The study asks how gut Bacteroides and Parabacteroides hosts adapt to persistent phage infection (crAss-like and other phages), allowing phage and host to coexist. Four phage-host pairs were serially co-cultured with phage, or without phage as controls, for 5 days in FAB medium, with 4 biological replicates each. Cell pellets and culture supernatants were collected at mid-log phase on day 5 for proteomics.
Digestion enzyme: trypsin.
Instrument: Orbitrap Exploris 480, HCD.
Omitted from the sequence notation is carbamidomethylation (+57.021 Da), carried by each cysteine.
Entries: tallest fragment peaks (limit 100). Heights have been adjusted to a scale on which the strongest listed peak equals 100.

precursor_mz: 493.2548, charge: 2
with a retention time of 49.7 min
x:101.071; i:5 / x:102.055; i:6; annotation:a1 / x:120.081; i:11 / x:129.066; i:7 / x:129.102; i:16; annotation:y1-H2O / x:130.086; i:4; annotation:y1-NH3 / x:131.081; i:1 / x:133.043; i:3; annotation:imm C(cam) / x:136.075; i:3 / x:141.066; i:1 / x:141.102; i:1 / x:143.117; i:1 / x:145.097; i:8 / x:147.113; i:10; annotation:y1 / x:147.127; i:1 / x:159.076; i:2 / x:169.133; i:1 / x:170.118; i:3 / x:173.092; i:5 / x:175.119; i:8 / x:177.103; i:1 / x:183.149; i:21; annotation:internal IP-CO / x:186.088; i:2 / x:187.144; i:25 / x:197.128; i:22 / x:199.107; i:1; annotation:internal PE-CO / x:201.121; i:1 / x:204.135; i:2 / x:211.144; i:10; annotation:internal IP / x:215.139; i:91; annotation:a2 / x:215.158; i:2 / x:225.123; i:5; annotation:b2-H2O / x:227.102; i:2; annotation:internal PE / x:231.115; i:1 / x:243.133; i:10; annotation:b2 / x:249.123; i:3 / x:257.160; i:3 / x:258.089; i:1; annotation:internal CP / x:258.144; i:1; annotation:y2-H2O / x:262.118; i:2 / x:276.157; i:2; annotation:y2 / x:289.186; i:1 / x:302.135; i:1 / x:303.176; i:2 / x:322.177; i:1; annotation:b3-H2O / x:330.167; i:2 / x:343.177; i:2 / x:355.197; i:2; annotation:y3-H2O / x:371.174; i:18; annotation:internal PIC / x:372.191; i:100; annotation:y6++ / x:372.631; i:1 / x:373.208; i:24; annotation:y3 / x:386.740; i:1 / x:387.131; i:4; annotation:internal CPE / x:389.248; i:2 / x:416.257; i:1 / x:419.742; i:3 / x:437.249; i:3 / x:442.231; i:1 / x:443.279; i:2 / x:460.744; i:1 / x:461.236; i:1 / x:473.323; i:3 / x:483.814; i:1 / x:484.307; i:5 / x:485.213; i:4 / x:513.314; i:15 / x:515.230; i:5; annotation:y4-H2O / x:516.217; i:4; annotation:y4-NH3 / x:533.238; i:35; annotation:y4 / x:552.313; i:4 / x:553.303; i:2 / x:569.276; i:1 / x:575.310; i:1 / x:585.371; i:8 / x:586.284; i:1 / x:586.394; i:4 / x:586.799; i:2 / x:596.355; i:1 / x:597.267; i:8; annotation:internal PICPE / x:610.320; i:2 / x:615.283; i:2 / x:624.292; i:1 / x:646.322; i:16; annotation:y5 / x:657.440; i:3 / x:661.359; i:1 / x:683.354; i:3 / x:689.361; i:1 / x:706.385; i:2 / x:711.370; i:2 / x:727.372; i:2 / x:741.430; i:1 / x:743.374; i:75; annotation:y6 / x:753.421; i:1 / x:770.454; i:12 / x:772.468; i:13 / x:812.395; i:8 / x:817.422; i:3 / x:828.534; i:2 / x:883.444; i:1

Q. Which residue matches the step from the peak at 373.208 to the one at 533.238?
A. gap=160.030; residue=cysteine (C) with carbamidomethylation; residue mass=160.031

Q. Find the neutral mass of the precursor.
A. The calculation (m/z − 1.00728) × 2 returns 984.495 Da.

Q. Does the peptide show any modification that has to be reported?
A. The answer is no.

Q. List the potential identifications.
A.
- EIPICPEK (99%)
Probable co-eluting peptide: TAEMYLTR, 2+, precursor 492.74. Ions: 173.092 (b2) | 175.119 (y1) | 302.135 (b3) | 389.248 (y3) | 552.313 (y4) | 683.354 (y5) | 812.395 (y6)